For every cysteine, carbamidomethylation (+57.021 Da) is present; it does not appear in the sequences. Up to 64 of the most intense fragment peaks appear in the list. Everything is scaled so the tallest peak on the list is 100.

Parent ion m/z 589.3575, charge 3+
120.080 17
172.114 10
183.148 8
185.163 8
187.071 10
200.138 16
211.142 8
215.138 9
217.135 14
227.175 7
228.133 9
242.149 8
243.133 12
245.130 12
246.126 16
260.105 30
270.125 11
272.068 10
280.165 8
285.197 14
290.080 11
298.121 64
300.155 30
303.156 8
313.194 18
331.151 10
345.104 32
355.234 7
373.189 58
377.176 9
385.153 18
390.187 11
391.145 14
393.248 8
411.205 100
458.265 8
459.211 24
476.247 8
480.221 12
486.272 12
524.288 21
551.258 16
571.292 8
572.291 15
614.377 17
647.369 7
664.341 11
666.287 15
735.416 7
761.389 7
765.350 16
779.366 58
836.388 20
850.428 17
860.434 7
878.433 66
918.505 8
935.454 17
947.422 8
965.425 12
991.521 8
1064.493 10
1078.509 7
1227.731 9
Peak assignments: no ion series assigned
Candidate: no confident match
Observed mass: 1765.051 Da

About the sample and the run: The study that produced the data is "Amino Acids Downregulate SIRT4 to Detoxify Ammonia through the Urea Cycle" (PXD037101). The specimen is from Mus musculus. Proteins were proteolysed with trypsin. The fragmentation method was HCD, and the measurements were made on Orbitrap Fusion Lumos.